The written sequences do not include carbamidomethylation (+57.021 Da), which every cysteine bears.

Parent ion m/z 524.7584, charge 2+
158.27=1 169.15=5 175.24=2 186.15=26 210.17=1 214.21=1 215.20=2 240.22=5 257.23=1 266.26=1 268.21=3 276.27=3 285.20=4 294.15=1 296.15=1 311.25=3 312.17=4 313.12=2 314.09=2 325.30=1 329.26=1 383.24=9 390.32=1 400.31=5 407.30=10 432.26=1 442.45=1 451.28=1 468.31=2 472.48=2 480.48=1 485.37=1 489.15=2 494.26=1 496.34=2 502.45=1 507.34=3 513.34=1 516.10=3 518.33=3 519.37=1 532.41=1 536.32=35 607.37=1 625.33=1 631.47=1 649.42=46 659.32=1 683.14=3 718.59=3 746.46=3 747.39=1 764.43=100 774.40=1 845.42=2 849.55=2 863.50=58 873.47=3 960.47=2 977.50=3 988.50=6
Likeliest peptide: ANVDIEMTR - 0.99
Formula: C42H73N13O16S; Calculated mass: 1047.5019 Da; Mass error: +0.3 ppm; Bond coverage: 7 of 8; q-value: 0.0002; Order taken from the database: T8-R9
Annotated peaks: y6 764.43, y7 863.50, y5 649.42, y4 536.32, b2 186.15, y3 407.30, b4-NH3 383.24, b4 400.31, b2-NH3 169.15, b3 285.20, y6-H2O 746.46, y2 276.27, b3-NH3 268.21, y4-H2O 518.33, y8 977.50

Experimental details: Recorded for this sample: run type: fraction series; organism: Candidatus Nanohaloarchaeum antarcticus with Halorubrum lacusprofundi (enrichment co-culture); material: cells (whole cell protein extract); extract: SDS-PAGE gel slice, in-gel trypsin digest; fraction: gel slice 95-175 kDa. The digest was prepared with trypsin. Analysis was carried out on Orbitrap Fusion Lumos. Fragment masses are of low resolution, good to about 0.5 m/z.